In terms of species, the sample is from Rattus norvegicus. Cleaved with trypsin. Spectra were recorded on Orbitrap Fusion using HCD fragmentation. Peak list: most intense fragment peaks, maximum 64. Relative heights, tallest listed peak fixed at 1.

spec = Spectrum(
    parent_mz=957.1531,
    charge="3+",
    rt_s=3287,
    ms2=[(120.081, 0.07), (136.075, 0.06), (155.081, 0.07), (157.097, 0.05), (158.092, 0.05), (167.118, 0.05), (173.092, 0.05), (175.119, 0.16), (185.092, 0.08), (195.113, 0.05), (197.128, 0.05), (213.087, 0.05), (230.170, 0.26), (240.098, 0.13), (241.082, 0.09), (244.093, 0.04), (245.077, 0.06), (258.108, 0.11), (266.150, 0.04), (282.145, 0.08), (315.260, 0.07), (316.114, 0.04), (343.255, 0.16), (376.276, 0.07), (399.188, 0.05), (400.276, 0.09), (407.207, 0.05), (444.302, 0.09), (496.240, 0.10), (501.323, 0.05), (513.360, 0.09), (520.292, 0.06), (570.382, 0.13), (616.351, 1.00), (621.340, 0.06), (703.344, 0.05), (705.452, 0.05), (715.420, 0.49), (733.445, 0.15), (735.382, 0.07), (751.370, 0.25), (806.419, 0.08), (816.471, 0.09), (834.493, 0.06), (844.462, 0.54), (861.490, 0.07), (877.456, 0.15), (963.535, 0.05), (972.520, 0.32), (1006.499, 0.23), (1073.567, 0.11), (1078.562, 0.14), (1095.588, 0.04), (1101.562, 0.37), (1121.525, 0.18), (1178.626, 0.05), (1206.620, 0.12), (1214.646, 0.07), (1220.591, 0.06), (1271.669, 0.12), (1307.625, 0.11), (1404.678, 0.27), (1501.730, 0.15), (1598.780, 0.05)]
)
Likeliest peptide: [TMT6plex]-LTGDVEQELGPPPSVDEAANTLMTR - high
Elemental formula: C119[13C]4H202N31[15N]O44S; Theoretical neutral mass: 2868.4378 Da; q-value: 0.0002; From protein: Tetratricopeptide repeat, ankyrin repeat and coiled-coil containing 2 (Tanc2, A0A0G2K9J0); Residues: 106-130
Fragment assignments:
- 155.081: GP internal
- 157.097: PS-CO internal
- 158.092: y1-NH3
- 167.118: PP-CO internal
- 175.119: y1
- 185.092: PS internal
- 195.113: PP internal
- 230.170: tag ion
- 240.098: EQ-H2O internal
- 245.077: DE internal
- 258.108: EQ internal
- 282.145: PPS internal
- 315.260: a1
- 316.114: DEA internal
- 343.255: b1
- 399.188: PSVD internal
- 407.207: y3
- 444.302: b2
- 496.240: PPSVD internal
- 501.323: b3
- 520.292: y4
- 616.351: b4
- 621.340: y5
- 715.420: b5
- 735.382: y6
- 751.370: y14(2+)
- 806.419: y7
- 816.471: a6
- 844.462: b6
- 877.456: y8
- 972.520: b7
- 1006.499: y9
- 1073.567: a8
- 1101.562: b8
- 1121.525: y10
- 1214.646: b9
- 1220.591: y11
- 1271.669: b10
- 1307.625: y12
- 1404.678: y13
- 1501.730: y14
- 1598.780: y15